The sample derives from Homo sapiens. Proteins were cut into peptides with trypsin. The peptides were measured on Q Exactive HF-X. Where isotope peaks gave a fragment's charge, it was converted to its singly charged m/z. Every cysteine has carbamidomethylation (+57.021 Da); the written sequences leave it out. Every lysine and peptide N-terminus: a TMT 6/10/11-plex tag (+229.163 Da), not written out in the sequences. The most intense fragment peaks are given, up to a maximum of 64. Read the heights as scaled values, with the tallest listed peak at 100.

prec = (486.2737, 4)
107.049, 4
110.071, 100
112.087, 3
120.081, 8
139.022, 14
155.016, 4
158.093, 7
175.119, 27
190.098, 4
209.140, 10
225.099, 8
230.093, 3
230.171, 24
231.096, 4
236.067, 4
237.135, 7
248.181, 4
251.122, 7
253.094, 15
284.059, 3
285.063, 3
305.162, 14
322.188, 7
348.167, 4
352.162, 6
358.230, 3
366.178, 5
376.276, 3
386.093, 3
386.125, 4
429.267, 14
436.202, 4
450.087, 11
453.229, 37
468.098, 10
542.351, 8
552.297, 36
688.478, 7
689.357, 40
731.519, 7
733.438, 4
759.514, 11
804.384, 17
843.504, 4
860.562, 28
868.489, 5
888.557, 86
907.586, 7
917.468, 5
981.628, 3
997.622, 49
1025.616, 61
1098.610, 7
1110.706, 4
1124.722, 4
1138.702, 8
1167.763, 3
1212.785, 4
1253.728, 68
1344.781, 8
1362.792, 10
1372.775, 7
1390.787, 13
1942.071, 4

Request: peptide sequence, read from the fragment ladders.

The precursor has m/z 486.2737 and charge 4+, which gives a neutral mass of 1941.066 Da.

y fragments, read from the C-terminus, starting with one water and one proton (19.018):
y1 175.119: +156.101 = R
y2 322.188: +147.069 = F
y3 453.229: +131.041 = M
y4 552.297: +99.068 = V
y5 689.357: +137.060 = H
y6 804.384: +115.027 = D
y7 917.468: +113.084 = L/I
Subtract the last y ion from the whole peptide (MH+): 1024.60 = residues left unassigned

The b ions, taken from the N-terminus, build up from a proton (1.007):
b2 688.478: +687.471 = a gap (could be K(+229.16) + T, after taking off the terminal +229.16, in either order)
b3 759.514: +71.036 = A
b4 888.557: +129.043 = E
b5 1025.616: +137.059 = H
b6 1138.702: +113.086 = L/I
b7 1253.728: +115.026 = D
b8 1390.787: +137.059 = H

Result: [687.471 Da]AEHLDHVMFR, incomplete where a mass is shown. L is written for L/I.

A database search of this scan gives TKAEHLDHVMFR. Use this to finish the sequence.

The gap of 687.471 is [+229.1629]-TK[+229.1629], calculated 687.469.
Total: 1941.066 Da calculated, 1941.066 Da from the precursor.

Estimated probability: 99%
Interpreted peaks:
* 110.071 = H immonium
* 112.087 = R-NH3 immonium
* 120.081 = F immonium
* 158.093 = y_1-NH3
* 175.119 = y_1
* 209.140 = internal-HV-CO
* 225.099 = internal-DH-CO
* 230.171 = intact tag
* 237.135 = internal-HV
* 253.094 = internal-DH
* 305.162 = y_2-NH3
* 322.188 = y_2
* 352.162 = internal-DHV
* 366.178 = internal-HLD
* 436.202 = y_3-NH3
* 453.229 = y_3
* 552.297 = y_4
* 688.478 = b_2
* 689.357 = y_5
* 731.519 = a_3
* 759.514 = b_3
* 804.384 = y_6
* 860.562 = a_4
* 888.557 = b_4
* 917.468 = y_7
* 997.622 = a_5
* 1025.616 = b_5
* 1110.706 = a_6
* 1138.702 = b_6
* 1253.728 = b_7
* 1362.792 = a_8
* 1372.775 = b_8-H2O
* 1390.787 = b_8
* 1942.071 = precursor